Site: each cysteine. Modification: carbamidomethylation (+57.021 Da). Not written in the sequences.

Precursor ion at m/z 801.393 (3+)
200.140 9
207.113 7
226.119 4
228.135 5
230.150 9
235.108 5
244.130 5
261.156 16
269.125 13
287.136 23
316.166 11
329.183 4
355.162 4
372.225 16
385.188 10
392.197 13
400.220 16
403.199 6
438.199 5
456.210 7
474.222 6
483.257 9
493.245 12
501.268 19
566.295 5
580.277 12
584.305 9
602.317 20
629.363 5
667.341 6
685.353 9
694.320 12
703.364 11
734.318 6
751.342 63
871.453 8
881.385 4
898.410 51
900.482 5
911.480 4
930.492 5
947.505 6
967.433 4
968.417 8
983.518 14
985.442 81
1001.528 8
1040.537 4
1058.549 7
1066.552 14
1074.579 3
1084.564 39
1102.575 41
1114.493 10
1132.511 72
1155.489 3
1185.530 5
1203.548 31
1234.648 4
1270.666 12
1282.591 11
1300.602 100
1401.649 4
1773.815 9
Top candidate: ATNITKPSSTTPAFSFGNSTMNK
ID confidence: 99%
Other possibilities: none
Chemical formula: C103H164N28O36S
Theoretical neutral mass: 2401.1584 Da
Explained intensity: 85%
Bonds covered: 17 of 22
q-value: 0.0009
Protein: Nucleoporin NUP159 (NUP159, P40477)
Position in protein: 860-882
Taxon: Saccharomyces cerevisiae
Peptide ends: one end was not made by the enzyme
Fragment annotation: 200.140: int NI-CO, 207.113: int FS-CO, 228.135: int NI, 230.150: int TK, 235.108: int FS, 244.130: y2-NH3+, 261.156: y2+, 269.125: b3-H2O+, 287.136: b3+, 316.166: int PAF, 329.183: int TNI, 372.225: a4+, 392.197: y3+, 400.220: b4+, 403.199: int PAFS, 474.222: int PSSTT, 483.257: b5-H2O+, 493.245: y4+, 501.268: b5+, 580.277: y5+, 629.363: b6+, 694.320: y6+, 734.318: y7-NH3+, 751.342: y7+, 881.385: y8-NH3+, 898.410: y8+, 900.482: b9+, 967.433: y9-H2O+, 968.417: y9-NH3+, 983.518: b10-H2O+, 985.442: y9+, 1001.528: b10+, 1074.579: a11+, 1084.564: b11-H2O+, 1102.575: b11+, 1114.493: y10-H2O+, 1132.511: y10+, 1185.530: y11-H2O+, 1203.548: y11+, 1270.666: b13+, 1282.591: y12-H2O+, 1300.602: y12+, 1401.649: y13+, 1773.815: y17+

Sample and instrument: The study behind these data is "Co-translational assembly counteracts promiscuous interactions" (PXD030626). The biological source of the sample is Saccharomyces cerevisiae. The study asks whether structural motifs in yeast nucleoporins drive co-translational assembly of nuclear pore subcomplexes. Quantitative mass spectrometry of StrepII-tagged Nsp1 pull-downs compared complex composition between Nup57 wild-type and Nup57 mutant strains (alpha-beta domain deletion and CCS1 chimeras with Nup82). The proteins underwent trypsin digestion. Spectrometer: Orbitrap Fusion Lumos. Where isotope peaks gave a fragment's charge, it was converted to its singly charged m/z.